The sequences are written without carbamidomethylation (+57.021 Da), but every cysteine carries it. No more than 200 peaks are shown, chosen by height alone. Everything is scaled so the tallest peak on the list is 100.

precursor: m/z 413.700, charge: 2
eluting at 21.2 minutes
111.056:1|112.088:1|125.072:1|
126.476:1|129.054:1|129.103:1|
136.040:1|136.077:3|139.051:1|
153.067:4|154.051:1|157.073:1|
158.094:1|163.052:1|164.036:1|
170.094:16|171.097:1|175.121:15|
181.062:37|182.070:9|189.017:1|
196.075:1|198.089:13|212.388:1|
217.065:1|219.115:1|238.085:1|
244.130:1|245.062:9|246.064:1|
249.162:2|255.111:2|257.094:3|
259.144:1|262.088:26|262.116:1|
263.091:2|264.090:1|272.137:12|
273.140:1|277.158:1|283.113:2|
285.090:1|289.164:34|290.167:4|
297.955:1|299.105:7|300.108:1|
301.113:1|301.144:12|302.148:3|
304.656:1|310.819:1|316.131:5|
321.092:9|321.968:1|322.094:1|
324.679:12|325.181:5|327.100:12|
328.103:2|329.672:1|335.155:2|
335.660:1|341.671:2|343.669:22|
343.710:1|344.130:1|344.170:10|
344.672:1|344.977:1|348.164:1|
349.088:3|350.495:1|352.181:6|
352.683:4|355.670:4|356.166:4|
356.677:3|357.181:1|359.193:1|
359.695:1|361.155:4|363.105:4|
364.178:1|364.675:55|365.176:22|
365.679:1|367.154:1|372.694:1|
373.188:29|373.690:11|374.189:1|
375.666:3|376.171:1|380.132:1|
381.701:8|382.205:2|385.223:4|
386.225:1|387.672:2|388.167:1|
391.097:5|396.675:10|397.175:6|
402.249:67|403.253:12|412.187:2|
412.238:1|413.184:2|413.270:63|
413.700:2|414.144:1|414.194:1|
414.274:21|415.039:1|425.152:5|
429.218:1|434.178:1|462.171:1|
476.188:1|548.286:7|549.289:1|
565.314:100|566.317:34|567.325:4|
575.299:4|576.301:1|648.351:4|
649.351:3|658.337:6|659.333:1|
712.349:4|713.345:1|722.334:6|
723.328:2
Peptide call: NM[Oxidation]YINR
Confidence: confident, 99%
Modifications: oxidation on M2; Formula: C34H55N11O11S; Source protein: Exocyst complex component 6 (EXOC6, Q8TAG9); Position in protein: 243-248; Neutral mass: 825.385 Da
Fragment annotation:
112.088	imm R-NH3
136.077	imm Y
158.094	y1-NH3
175.121	y1
198.089	b2-CH4SO
245.062	b2-NH3
246.064	b2-NH3 13C
249.162	YI-CO internal
262.088	b2
263.091	b2 13C
272.137	y2-NH3
273.140	y2-NH3 13C
277.158	YI internal
289.164	y2
290.167	y2 13C
348.164	y5-NH3++
361.155	b3-CH4SO
381.701	precursor-CH4SO++
382.205	precursor-CH4SO++ 13C
385.223	y3-NH3
386.225	y3-NH3 13C
402.249	y3
403.253	y3 13C
413.700	precursor++
425.152	b3
548.286	y4-NH3
549.289	y4-NH3 13C
565.314	y4
566.317	y4 13C
567.325	y4 13C2
648.351	y5-CH4SO
649.351	y5-CH4SO 13C
712.349	y5
713.345	y5 13C

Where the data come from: Taxon: Homo sapiens. The protein sample was treated with trypsin for digestion. Fragmentation mode: HCD.